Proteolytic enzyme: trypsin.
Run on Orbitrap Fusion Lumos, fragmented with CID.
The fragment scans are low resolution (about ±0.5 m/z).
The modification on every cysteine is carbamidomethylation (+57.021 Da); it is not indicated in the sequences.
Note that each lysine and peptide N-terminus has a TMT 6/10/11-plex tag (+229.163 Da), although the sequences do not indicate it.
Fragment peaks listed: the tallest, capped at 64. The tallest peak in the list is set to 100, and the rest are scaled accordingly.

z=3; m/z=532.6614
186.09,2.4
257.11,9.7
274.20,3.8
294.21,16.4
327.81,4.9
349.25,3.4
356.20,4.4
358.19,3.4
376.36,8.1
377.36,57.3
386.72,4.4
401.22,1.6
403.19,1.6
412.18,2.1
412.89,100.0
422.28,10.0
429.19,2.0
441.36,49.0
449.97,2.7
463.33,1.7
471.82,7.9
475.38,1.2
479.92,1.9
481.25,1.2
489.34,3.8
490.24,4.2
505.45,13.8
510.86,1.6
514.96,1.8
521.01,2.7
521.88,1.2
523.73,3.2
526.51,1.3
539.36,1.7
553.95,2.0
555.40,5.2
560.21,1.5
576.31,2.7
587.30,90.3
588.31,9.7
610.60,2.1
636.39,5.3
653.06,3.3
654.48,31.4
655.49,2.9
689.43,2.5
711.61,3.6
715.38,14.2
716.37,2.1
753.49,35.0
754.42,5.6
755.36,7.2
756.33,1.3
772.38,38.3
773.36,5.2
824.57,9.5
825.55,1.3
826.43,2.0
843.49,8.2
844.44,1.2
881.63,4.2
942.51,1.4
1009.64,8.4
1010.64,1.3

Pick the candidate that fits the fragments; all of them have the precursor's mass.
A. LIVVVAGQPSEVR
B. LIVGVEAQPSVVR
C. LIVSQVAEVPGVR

A (LIVVVAGQPSEVR). The b and y ion matches total 20 for A, 5 for B and 4 for C.

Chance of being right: 0.99
Labelled peaks:
- 274.20: y2 +VR
- 490.24: y4 +SE
- 587.30: y5 +P
- 294.21: y5²⁺
- 715.38: y6 +Q
- 358.19: y6²⁺
- 772.38: y7 +G
- 386.72: y7²⁺
- 843.49: y8 +A
- 422.28: y8²⁺
- 942.51: y9 +V
- 471.82: y9²⁺
- 555.40: b3 +LIV
- 654.48: b4 +V
- 753.49: b5 +V
- 377.36: b5²⁺
- 824.57: b6 +A
- 412.89: b6²⁺
- 881.63: b7 +G
- 441.36: b7²⁺
- 1009.64: b8 +Q
- 505.45: b8²⁺
- 553.95: b9²⁺ +P
- 711.61: b12²⁺ +SEV
- 257.11: y2-NH3
- 349.25: y6-H2O²⁺
- 755.36: y7-NH3
- 826.43: y8-NH3
- 636.39: b4-H2O
- 653.06: b11-H2O²⁺
- 588.31: y5+i
- 655.49: b4+i
- 716.37: y6+i
- 756.33: y7-NH3+i
- 773.36: y7+i
- 825.55: b6+i
- 844.44: y8+i
- 1010.64: b8+i